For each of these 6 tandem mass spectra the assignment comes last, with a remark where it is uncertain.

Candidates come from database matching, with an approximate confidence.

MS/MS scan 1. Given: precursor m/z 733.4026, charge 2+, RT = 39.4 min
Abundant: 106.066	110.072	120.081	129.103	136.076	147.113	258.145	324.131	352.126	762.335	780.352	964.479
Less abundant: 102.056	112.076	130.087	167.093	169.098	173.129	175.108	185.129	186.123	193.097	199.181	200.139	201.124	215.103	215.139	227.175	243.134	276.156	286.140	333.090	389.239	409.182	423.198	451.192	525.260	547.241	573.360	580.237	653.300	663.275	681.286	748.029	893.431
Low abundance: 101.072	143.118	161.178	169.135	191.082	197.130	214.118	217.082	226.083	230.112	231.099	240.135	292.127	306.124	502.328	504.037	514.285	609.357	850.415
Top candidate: [Formyl]-EGHVETVLALLEK
Match probability: 80%
Competing matches: something else 20%
Peak annotations: 147.11 -> y1, 276.16 -> y2, 389.24 -> y3, 502.33 -> y4, 573.36 -> y5, 352.13 -> b3, 451.19 -> b4, 580.24 -> b5, 681.29 -> b6, 780.35 -> b7, 893.43 -> b8, 964.48 -> b9, 129.10 -> y1-18, 130.09 -> y1-17, 258.15 -> y2-18, 663.28 -> b6-18, 762.34 -> b7-18, 324.13 -> a3, 423.20 -> a4, 173.13 -> int(TV-28), 185.13 -> int(LA), 199.18 -> int(LL-28), 201.12 -> int(TV), 215.14 -> int(LE-28), 227.18 -> int(LL), 231.10 -> int(ET), 243.13 -> int(LE), 102.06 -> imm E, 110.07 -> imm H

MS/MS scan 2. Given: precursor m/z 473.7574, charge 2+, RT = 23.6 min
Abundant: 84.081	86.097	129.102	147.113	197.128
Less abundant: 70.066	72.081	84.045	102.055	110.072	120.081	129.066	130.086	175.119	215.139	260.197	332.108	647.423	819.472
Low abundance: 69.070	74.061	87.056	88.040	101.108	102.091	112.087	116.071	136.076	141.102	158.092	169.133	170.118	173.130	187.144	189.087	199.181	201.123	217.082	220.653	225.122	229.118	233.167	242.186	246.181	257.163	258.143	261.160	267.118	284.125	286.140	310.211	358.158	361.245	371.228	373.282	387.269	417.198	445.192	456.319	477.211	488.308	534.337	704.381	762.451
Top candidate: [Formyl]-ITDSELIK
Match probability: 85%
Competing matches: something else 15%
Monoisotopic mass: 945.5019 Da | Explained intensity: 57% | Stretches of unproven order: I1-T2
Peak annotations: 147.11 -> y1, 260.20 -> y2, 373.28 -> y3, 704.38 -> y6, 358.16 -> b3, 445.19 -> b4, 129.10 -> y1-18, 130.09 -> y1-17, 242.19 -> y2-18, 225.12 -> b2-18, 215.14 -> a2, 417.20 -> a4, 332.11 -> int(DSE), 74.06 -> imm T, 84.05 -> imm E-18, 84.08 -> imm K-17, 86.10 -> imm L/I, 88.04 -> imm D, 101.11 -> imm K, 102.06 -> imm E

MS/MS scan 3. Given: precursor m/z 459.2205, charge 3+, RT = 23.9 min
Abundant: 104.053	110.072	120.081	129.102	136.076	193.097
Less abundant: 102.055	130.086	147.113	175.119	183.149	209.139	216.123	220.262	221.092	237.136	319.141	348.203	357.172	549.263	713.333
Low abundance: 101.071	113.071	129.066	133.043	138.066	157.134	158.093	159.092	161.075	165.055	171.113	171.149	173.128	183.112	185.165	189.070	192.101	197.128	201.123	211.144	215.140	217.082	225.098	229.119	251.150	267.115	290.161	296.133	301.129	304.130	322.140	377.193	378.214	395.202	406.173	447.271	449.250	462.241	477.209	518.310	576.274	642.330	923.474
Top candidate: MGYTPLHVASHY
Match probability: 95%
Monoisotopic mass: 1374.6391 Da | Explained intensity: 45% | Stretches of unproven order: M1-G2, Y3-T4, P5-L6, H11-Y12
Peak annotations: 319.14 -> y2, 406.17 -> y3, 477.21 -> y4, 576.27 -> y5, 713.33 -> y6, 357.17 -> y6^2, 923.47 -> y8, 462.24 -> y8^2, 189.07 -> b2, 301.13 -> y2-18, 161.08 -> a2, 296.13 -> int(ASH), 304.13 -> int(GYT-18), 322.14 -> int(GYT), 348.20 -> int(PLH), 395.20 -> int(HVAS), 447.27 -> int(PLHV), 449.25 -> int(TPLH), 518.31 -> int(PLHVA), 104.05 -> imm M, 110.07 -> imm H, 136.08 -> imm Y

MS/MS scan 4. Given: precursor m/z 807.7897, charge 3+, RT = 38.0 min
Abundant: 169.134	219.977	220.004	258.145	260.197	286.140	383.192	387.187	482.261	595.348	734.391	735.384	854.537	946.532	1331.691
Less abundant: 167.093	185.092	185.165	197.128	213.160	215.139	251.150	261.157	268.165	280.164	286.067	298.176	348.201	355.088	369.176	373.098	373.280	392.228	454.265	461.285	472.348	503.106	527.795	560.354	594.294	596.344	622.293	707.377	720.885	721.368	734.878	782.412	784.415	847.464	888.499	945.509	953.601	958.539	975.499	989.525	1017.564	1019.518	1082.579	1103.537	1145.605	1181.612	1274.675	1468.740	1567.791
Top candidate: [Formyl]-SGLTPLHLVAQEGHVPVADVLIK
Match probability: 40%
Competing matches: S[Formyl]GLTPLHLVAQEGHVPVADVLIK 25%; SGLT[Formyl]PLHLVAQEGHVPVADVLIK 20%; something else 15%
Positional isomers that this scan does not fully resolve.
Peak annotations (best match): 260.20 -> y2, 373.28 -> y3, 472.35 -> y4, 854.54 -> y8, 953.60 -> y9, 286.14 -> b3, 387.19 -> b4, 734.39 -> b7, 847.46 -> b8, 946.53 -> b9, 1017.56 -> b10, 1274.68 -> b12, 1331.69 -> b13, 1468.74 -> b14, 734.88 -> b14^2, 784.42 -> b15^2, 975.50 -> b19^2, 369.18 -> b4-18, 258.15 -> a3, 268.17 -> int(PVA), 348.20 -> int(PLH), 383.19 -> int(PVAD), 461.29 -> int(PLHL), 482.26 -> int(PVADV), 560.35 -> int(PLHLV), 595.35 -> int(PVADVL)

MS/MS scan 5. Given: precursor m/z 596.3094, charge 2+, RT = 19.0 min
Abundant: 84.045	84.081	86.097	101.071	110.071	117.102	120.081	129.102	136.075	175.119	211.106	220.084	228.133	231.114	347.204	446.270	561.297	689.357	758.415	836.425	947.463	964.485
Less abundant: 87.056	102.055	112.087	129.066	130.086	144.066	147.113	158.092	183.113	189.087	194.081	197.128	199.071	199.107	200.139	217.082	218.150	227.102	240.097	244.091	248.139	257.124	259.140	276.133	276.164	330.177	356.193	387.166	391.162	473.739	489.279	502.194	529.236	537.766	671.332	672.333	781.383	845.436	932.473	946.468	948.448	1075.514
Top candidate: VQQFQDVATR
Match probability: 99%
Monoisotopic mass: 1190.6044 Da | Explained intensity: 55% | Stretches of unproven order: V1-Q2
Peak annotations: 175.12 -> y1, 276.16 -> y2, 347.20 -> y3, 446.27 -> y4, 561.30 -> y5, 689.36 -> y6, 836.43 -> y7, 964.49 -> y8, 228.13 -> b2, 356.19 -> b3, 158.09 -> y1-17, 259.14 -> y2-17, 330.18 -> y3-17, 672.33 -> y6-17, 946.47 -> y8-18, 947.46 -> y8-17, 473.74 -> y8-18^2, 1075.51 -> y9-17, 537.77 -> y9-18^2, 211.11 -> b2-17, 200.14 -> a2, 244.09 -> int(QD), 248.14 -> int(QF-28), 257.12 -> int(QQ), 276.13 -> int(QF), 391.16 -> int(FQD), 84.05 -> imm Q-17, 101.07 -> imm Q, 112.09 -> imm R-17, 120.08 -> imm F

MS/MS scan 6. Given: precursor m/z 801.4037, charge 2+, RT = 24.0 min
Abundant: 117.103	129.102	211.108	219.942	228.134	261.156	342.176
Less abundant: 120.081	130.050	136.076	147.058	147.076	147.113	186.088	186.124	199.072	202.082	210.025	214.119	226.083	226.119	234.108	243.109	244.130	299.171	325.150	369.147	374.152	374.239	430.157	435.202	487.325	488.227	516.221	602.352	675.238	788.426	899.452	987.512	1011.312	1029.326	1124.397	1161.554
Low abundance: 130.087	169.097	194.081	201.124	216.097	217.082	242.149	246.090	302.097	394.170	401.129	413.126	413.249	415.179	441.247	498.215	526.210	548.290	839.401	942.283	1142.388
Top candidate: VQNVC[Propionamide]AQGEDILNK
Match probability: 75%
Competing matches: something else 25%
Peak annotations: 147.11 -> y1, 261.16 -> y2, 374.24 -> y3, 487.33 -> y4, 602.35 -> y5, 788.43 -> y7, 987.51 -> y9, 1161.55 -> y10, 228.13 -> b2, 342.18 -> b3, 441.25 -> b4, 129.10 -> y1-18, 130.09 -> y1-17, 244.13 -> y2-17, 899.45 -> y8-17, 211.11 -> b2-17, 325.15 -> b3-17, 413.25 -> a4, 302.10 -> int(GED), 374.15 -> int(C[Propionamide]AQ), 430.16 -> int(QGED), 516.22 -> int(QNVC[Propionamide])

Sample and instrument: Enzyme: trypsin. Precursors were fragmented using HCD; instrument: Q Exactive HF.